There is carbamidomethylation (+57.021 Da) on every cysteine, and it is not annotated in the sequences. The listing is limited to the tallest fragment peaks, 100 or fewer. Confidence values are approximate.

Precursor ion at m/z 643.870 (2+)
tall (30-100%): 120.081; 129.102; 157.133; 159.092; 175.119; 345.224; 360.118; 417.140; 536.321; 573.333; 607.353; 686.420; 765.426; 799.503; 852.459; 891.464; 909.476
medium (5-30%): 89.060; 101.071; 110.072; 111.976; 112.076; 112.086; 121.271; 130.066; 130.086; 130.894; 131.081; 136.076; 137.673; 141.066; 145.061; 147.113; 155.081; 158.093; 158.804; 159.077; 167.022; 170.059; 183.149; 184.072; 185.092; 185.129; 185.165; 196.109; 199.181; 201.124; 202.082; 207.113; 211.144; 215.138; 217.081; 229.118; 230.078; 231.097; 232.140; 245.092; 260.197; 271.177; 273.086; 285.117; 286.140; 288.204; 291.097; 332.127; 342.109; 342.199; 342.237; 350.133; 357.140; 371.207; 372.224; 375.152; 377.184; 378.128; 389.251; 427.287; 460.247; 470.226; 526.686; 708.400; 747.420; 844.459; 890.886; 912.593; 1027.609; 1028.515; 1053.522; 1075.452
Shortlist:
1. GTTDLILIDLGR | high, 99%
Modified residues: none
Formula: C56H99N15O19
Calculated mass: 1285.7242 Da
Matched intensity: 28%
Bond coverage: 10 of 11
Precursor neutral mass: 1285.725 Da
Order not shown by the fragments: G1-T2
Assigned peaks: 175.119 is y1; 232.140 is y2; 345.224 is y3; 460.247 is y4; 573.333 is y5; 686.420 is y6; 799.503 is y7; 912.593 is y8; 1027.609 is y9; 159.077 is b2; 375.152 is b4; 158.093 is y1-NH3; 141.066 is b2-H2O; 357.140 is b4-H2O; 470.226 is b5-H2O; 131.081 is a2; 286.140 is int(DLG); 112.086 is imm R-NH3

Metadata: Proteins were digested with trypsin. Fragmentation: HCD; instrument: Q Exactive.